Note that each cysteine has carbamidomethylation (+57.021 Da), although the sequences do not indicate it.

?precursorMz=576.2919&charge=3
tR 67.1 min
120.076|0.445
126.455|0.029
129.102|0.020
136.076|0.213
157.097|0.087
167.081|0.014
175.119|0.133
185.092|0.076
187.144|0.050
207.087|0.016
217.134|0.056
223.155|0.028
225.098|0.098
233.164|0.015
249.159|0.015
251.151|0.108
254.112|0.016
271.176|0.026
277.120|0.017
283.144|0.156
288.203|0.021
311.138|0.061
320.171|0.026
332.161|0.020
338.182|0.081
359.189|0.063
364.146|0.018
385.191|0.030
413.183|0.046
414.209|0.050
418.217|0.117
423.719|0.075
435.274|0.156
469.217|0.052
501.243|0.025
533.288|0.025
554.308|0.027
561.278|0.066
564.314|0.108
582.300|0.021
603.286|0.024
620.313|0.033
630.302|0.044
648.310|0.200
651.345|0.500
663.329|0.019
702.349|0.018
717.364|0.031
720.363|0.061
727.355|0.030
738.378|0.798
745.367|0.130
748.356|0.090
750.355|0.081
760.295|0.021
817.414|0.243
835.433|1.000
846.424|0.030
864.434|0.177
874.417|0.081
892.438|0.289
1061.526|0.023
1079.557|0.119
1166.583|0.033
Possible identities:
- FYLHSPFPSSEFLR: 99%
Modified residues: none
Molecular formula: C84H115N19O21
Theoretical neutral mass: 1725.8515 Da
Precursor error: +1.4 ppm
Bond coverage: 11 of 13
Protein: Trehalose-6-phosphate phosphatase (SMACR_07606, A0A8S9A197)
Position in protein: 389-402
Protein's organism: Sordaria macrospora
Specificity: one end was not made by the enzyme
Order not shown by the fragments: F1-Y2, L3-H4
Peak labels: 175.119 y1; 288.203 y2; 435.274 y3; 564.314 y4; 651.345 y5; 738.378 y6; 835.433 y7; 418.217 y7++; 1079.557 y9; 1166.583 y10; 311.138 b2; 561.278 b4; 648.310 b5; 745.367 b6; 892.438 b7; 271.176 y2-NH3; 720.363 y6-H2O; 817.414 y7-H2O; 1061.526 y9-H2O; 630.302 b5-H2O; 727.355 b6-H2O; 874.417 b7-H2O; 283.144 a2; 533.288 a4; 864.434 a7; 157.097 SP-CO internal; 167.081 SP-H2O internal; 185.092 SP internal; 207.087 HS-H2O internal; 223.155 LH-CO internal; 225.098 HS internal; 251.151 LH internal; 277.120 EF internal; 320.171 LHS-H2O internal; 332.161 SPF internal; 338.182 LHS internal; 469.217 HSPF internal; 501.243 YLHS internal; 136.076 imm Y

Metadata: Source organism: Sordaria macrospora. Recorded for this sample: strain: R19027 (wild type); genotype: wild type; genome: PRJNA391581; material: mycelium; time: 7 days; medium: BMM liquid medium; method: trypsin digestion, pH 8. Proteins were cut into peptides with trypsin.